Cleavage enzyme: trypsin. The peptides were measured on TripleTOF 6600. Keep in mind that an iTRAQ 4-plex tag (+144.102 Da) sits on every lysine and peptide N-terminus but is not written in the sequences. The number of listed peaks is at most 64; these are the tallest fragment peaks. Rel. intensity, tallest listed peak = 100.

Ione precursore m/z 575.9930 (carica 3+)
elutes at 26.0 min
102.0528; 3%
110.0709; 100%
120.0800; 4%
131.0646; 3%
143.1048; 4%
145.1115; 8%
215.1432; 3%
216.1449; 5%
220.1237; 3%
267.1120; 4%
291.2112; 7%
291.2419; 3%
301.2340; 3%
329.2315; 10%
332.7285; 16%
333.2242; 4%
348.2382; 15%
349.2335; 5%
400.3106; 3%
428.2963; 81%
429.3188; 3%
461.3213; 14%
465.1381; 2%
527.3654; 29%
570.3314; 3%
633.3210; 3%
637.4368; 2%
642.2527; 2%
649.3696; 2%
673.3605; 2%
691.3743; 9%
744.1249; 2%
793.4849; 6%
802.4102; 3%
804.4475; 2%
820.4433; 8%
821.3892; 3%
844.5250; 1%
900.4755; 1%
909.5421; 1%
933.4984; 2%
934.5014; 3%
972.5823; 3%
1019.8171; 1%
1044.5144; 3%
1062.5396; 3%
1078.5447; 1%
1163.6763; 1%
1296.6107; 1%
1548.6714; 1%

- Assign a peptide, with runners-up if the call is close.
  ALVVHELEDDLGK, 99%

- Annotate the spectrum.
  imm E at 102.05; imm H at 110.07; tag ion at 145.11; b(1) at 216.14; internal-HE at 267.11; y(1) at 291.21; a(2) at 301.23; b(2) at 329.23; b(5)++ at 332.73; b(5)++ isotope at 333.22; y(2) at 348.24; a(3) at 400.31; b(3) at 428.30; y(3) at 461.32; b(4) at 527.37; precursor-NH3+++ at 570.33; b(10)++ at 633.32; y(5)-H2O at 673.36; y(5) at 691.37; b(6) at 793.48; y(6)-H2O at 802.41; y(6) at 820.44; y(7) at 933.50; y(8)-H2O at 1044.51; y(8) at 1062.54

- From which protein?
  Superoxide dismutase [Cu-Zn] (COLO4_19195, A0A1R3J6C8), residues 150 to 162.